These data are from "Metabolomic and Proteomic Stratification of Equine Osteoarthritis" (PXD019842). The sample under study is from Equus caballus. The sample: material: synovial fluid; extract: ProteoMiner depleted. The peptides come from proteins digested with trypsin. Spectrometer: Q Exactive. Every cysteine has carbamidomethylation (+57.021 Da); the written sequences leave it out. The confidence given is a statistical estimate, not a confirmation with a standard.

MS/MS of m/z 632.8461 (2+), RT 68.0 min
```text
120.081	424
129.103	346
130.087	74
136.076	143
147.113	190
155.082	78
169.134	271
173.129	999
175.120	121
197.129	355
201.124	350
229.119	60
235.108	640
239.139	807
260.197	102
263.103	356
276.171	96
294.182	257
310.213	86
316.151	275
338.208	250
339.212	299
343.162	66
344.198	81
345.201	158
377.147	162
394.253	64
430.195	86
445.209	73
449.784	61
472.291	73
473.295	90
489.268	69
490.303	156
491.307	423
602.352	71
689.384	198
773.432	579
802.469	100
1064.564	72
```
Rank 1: SLDFLSLNDLK, probability 0.99
Explained intensity: 38%; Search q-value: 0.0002; Protein: N-acetylneuraminate lyase (K9K486); Location: 214-224; Order taken from the database: S1-L2, N8-D9
Peak identities: 147.113 y1, 260.197 y2, 489.268 y4, 602.352 y5, 689.384 y6, 802.469 y7, 1064.564 y9, 201.124 b2, 316.151 b3, 129.103 y1-H2O, 130.087 y1-NH3, 445.209 b4-H2O, 173.129 a2, 343.162 internal LND, 430.195 internal SLND, 120.081 imm F